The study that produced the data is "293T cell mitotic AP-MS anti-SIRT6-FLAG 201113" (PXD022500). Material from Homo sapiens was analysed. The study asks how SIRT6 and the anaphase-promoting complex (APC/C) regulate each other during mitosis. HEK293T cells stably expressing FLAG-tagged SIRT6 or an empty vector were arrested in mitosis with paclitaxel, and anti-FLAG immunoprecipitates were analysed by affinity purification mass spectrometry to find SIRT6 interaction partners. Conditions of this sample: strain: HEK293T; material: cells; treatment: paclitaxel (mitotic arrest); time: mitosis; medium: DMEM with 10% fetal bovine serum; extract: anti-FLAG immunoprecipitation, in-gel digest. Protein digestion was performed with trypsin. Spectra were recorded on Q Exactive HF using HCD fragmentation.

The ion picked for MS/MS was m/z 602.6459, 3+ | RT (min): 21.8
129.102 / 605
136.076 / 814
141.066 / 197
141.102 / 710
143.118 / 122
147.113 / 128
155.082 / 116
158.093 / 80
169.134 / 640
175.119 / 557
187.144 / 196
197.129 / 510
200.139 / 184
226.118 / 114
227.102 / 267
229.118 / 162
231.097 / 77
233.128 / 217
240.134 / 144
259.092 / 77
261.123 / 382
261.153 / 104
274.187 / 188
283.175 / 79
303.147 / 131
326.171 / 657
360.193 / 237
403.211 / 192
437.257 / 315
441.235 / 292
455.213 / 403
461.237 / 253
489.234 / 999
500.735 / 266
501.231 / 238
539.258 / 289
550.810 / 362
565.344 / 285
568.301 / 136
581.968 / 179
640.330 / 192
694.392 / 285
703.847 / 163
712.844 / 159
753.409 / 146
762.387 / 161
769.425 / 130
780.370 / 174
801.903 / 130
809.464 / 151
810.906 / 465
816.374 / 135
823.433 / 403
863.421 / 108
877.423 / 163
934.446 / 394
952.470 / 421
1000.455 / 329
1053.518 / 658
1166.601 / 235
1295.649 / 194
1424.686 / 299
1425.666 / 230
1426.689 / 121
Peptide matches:
1. [+57.0215]-KPVEELTEEEKYVR, fair
2. K[+57.0215]PVEELTEEEKYVR, speculative
Localization is not certain.
Organism: Homo sapiens
Precursor neutral mass: 1804.916 Da
Identified fragments under the best match: [(136.076, "imm Y"), (158.093, "y1-NH3"), (175.119, "y1"), (274.187, "y2"), (283.175, "b2"), (326.171, "internal PVE"), (403.211, "y6-H2O++"), (437.257, "y3"), (455.213, "internal PVEE"), (565.344, "y4"), (640.330, "b5"), (694.392, "y5"), (703.847, "y11-H2O++"), (712.844, "y11++"), (753.409, "b6"), (762.387, "y12++"), (801.903, "y13-H2O++"), (810.906, "y13++"), (823.433, "y6"), (934.446, "y7-H2O"), (952.470, "y7"), (1053.518, "y8"), (1166.601, "y9"), (1295.649, "y10"), (1424.686, "y11")]